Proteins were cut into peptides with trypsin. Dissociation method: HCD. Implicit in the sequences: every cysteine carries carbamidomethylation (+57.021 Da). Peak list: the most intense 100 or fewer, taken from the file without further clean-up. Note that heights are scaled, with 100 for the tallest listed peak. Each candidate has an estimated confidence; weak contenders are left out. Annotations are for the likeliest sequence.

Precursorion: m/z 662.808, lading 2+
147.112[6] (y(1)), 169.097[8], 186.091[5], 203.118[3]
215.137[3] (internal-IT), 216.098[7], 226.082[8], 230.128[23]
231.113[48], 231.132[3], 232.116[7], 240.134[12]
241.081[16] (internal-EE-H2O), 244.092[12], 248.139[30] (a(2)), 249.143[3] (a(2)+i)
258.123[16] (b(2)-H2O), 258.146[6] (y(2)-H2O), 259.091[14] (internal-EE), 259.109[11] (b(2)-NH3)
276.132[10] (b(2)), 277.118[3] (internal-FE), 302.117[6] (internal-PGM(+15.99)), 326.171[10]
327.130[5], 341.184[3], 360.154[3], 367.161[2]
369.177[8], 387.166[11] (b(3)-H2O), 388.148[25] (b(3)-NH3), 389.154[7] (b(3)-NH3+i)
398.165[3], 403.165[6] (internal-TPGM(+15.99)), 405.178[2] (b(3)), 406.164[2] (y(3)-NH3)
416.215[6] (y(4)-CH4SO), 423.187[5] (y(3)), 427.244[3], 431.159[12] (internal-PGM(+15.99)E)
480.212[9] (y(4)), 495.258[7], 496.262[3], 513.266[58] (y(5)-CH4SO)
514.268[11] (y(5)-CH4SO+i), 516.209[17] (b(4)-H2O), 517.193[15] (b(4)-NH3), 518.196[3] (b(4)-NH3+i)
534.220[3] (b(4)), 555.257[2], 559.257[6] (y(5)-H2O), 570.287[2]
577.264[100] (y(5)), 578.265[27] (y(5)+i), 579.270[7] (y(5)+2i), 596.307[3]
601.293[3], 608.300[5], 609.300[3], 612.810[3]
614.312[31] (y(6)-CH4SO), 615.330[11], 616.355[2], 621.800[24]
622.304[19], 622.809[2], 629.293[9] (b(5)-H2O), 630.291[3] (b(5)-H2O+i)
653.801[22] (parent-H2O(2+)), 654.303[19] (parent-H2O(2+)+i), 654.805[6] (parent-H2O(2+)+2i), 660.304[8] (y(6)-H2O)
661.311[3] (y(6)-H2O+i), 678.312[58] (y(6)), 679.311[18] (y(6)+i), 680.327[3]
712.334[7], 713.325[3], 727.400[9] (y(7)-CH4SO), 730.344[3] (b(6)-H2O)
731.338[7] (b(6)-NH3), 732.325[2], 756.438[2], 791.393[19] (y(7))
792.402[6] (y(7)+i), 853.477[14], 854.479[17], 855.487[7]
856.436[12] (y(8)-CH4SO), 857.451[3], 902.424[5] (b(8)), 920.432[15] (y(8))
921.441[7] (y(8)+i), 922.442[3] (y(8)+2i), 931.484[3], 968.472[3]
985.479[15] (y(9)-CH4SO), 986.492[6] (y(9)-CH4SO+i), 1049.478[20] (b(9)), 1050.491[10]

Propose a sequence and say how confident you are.
QFEEITPGM(+15.99)EK
Assignment confidence: high, 99%
Other candidates: none in contention

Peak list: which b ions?
b2, b3, b4, b8 and b9.

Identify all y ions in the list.
y1, y3, y4, y5, y6, y7 and y8.